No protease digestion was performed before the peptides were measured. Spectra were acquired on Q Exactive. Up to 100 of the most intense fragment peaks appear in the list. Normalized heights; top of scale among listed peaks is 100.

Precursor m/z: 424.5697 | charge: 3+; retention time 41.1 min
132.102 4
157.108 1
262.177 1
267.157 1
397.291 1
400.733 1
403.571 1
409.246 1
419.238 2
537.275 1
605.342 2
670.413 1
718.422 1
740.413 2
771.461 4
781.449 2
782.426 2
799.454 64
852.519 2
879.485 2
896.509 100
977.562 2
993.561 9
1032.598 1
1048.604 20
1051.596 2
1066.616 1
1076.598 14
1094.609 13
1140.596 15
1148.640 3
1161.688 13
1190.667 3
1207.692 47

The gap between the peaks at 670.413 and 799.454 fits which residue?
The match is glutamate (E): gap 129.041, residue mass 129.043.

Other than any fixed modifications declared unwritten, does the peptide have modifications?
Yes. Present: oxidation on M9.

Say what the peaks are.
y1 +L at 132.102, b4^2 at 262.177, b5 +F at 670.413, b6 +E at 799.454, b7 +P at 896.509, b8 +P at 993.561, b9 +M[+15.9949] at 1140.596, y4-64 at 409.246, y9-64 at 1051.596, b6-18 at 781.449, b6-17 at 782.426, b7-17 at 879.485, b9-64 at 1076.598, a6 at 771.461, int. PIRFEP at 740.413

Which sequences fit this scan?
#1 RPIRFEPPM[+15.9949]L [99%]

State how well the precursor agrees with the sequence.
That is an error of +1.3 ppm, since the calculated m/z is 424.5691.

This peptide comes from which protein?
Transmembrane protein 131 (TMEM131, Q92545), residues 106 to 115.

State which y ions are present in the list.
y1.